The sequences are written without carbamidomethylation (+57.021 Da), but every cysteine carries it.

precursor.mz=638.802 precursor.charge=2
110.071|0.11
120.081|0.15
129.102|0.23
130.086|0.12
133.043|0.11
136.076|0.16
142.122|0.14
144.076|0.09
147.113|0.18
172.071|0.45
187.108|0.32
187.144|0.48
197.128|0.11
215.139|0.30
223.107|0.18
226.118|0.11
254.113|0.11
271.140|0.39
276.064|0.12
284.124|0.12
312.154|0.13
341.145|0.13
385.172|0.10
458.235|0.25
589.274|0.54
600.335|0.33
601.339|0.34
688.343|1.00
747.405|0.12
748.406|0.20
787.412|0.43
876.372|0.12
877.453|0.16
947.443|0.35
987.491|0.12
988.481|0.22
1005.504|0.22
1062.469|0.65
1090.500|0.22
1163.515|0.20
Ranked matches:
* LTDCVVMRDPA (firm, 99%)
Modified residues: only the fixed ones
Monoisotopic mass: 1275.5951 Da
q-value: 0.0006
Protein match: Heterogeneous nuclear ribonucleoproteins A2/B1 (HNRNPA2B1, P22626)
Protein positions: 47-57
Organism: Homo sapiens
Neutral mass: 1275.589 Da
Specificity: one end was not made by the enzyme
Order not fixed by the main ion series: V5-M7, R8-D9, P10-A11
Assignments: C(cam) immonium 133.043, y2 187.108, a2 187.144, b2-H2O 197.128, b2 215.139, int. DC 276.064, y3-H2O 284.124, b3-H2O 312.154, y4 458.235, y7 787.412, y8 947.443, y9 1062.469, b9 1090.500, y10 1163.515

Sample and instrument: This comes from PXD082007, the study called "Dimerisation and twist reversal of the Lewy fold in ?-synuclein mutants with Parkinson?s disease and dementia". Sample: Homo sapiens. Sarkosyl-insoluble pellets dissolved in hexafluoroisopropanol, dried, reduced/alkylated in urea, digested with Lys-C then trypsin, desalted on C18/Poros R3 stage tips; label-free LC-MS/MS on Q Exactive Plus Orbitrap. Sample details: material: brain; extract: sarkosyl-insoluble fraction; method: label-free LC-MS/MS, Q Exactive Plus. Protease: trypsin. Fragmented using HCD.